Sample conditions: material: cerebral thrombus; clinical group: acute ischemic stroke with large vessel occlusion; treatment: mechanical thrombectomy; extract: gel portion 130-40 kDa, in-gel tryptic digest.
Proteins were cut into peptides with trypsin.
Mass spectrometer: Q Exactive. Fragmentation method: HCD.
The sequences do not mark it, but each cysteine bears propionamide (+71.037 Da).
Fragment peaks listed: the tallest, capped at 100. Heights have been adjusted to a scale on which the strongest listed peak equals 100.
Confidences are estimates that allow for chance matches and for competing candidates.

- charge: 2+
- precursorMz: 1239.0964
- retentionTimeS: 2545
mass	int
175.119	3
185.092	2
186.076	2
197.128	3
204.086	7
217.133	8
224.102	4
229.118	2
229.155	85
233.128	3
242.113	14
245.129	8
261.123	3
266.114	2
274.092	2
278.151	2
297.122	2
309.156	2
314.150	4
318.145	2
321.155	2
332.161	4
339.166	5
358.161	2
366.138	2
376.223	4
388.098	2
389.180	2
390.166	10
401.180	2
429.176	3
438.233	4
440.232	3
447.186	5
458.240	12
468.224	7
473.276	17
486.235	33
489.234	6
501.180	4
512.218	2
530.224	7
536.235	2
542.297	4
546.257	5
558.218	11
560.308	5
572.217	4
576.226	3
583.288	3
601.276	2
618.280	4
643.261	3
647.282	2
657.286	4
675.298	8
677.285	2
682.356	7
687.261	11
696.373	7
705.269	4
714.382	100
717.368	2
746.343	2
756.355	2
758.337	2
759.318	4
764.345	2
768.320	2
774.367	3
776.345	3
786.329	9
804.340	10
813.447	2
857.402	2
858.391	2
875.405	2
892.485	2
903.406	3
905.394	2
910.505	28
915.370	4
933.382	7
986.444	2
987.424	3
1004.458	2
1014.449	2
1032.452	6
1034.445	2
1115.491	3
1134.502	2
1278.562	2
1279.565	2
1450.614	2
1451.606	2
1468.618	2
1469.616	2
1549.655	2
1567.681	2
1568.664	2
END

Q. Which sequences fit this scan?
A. EEGPYEVEVTYDGVPVPGSPFPL 0.99

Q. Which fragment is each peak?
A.
- 185.092: int. SP
- 197.128: int. VP
- 217.133: int. PF-CO
- 224.102: int. PGS-H2O
- 229.118: int. EV
- 229.155: y2
- 233.128: int. PY-CO
- 242.113: int. PGS
- 245.129: int. PF
- 261.123: int. PY
- 314.150: int. SPF-H2O
- 318.145: int. GPY
- 332.161: int. SPF
- 339.166: int. PGSP
- 358.161: int. EVE
- 376.223: y3
- 389.180: int. GSPF
- 390.166: int. PYE
- 438.233: int. PVPGS
- 447.186: int. EGPY
- 473.276: y4
- 486.235: int. PGSPF
- 489.234: int. PYEV
- 542.297: y5-H2O
- 558.218: b5-H2O
- 560.308: y5
- 576.226: b5
- 583.288: int. PGSPFP
- 618.280: int. PYEVE
- 687.261: b6-H2O
- 696.373: y7-H2O
- 705.269: b6
- 714.382: y7
- 776.345: a7
- 786.329: b7-H2O
- 804.340: b7
- 813.447: y8
- 892.485: y9-H2O
- 905.394: a8
- 910.505: y9
- 915.370: b8-H2O
- 933.382: b8
- 1004.458: a9
- 1014.449: b9-H2O
- 1032.452: b9
- 1115.491: b10-H2O
- 1278.562: b11-H2O
- 1279.565: b11-H2O iso1
- 1468.618: b13
- 1469.616: b13 iso1
- 1549.655: b14-H2O
- 1567.681: b14

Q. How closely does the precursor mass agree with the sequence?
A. Compared with the calculated m/z (1239.0916), the error amounts to +3.9 ppm.

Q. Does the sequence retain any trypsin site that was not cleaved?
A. Count: 0.

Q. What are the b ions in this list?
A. b5, b6, b7, b8, b9, b13 and b14.

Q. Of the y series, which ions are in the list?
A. y2, y3, y4, y5, y7, y8 and y9.